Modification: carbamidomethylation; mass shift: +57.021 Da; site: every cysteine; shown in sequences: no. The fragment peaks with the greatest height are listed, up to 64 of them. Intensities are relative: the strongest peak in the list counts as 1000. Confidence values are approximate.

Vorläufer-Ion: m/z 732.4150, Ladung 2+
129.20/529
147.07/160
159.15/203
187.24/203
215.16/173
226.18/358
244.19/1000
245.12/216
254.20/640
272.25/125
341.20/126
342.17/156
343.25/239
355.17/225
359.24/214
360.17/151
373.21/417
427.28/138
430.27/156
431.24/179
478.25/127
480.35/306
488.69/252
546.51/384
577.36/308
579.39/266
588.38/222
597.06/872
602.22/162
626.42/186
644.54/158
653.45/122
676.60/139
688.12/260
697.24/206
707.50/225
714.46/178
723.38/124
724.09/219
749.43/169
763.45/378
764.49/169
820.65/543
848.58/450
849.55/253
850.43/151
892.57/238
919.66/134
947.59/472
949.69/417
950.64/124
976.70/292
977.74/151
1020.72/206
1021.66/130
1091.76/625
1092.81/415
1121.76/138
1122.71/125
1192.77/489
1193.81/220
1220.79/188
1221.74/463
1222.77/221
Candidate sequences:
* ASLTN[Deamidated]GVLQVHVPK (confidence 0.95)
Modified residues: deamidation on N5 | Molecular formula: C65H110N18O20 | Theoretical neutral mass: 1462.8144 Da | Mass error: +0.7 ppm | From protein: Heat shock protein HSP28 (HSP28, S8F5A4) | Protein positions: 248-261 | Residues the ladder does not order: none
Assignments: 129.20 [y1-H2O+], 147.07 [y1+], 159.15 [b2+], 226.18 [y2-H2O+], 244.19 [y2+ or a3+], 254.20 [b3-H2O+], 272.25 [b3+], 343.25 [y3+], 355.17 [b4-H2O+], 373.21 [b4+], 480.35 [y4+], 546.51 [y10++], 579.39 [y5+], 597.06 [y11++], 626.42 [b7-H2O+], 644.54 [b7+ or y12-H2O++], 653.45 [y12++], 697.24 [y13++], 707.50 [y6+], 723.38 [precursor-H2O++], 820.65 [y7+], 919.66 [y8+], 976.70 [y9+], 977.74 [y9+ iso1], 1091.76 [y10+], 1092.81 [y10+ iso1], 1121.76 [b11+], 1192.77 [y11+], 1193.81 [y11+ iso1], 1220.79 [b12+]

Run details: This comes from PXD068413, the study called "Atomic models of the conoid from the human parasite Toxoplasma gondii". Origin (species): Toxoplasma gondii. Protease: trypsin. Mass spectrometer used: Orbitrap Eclipse. The fragment scans are low resolution (about ±0.5 m/z).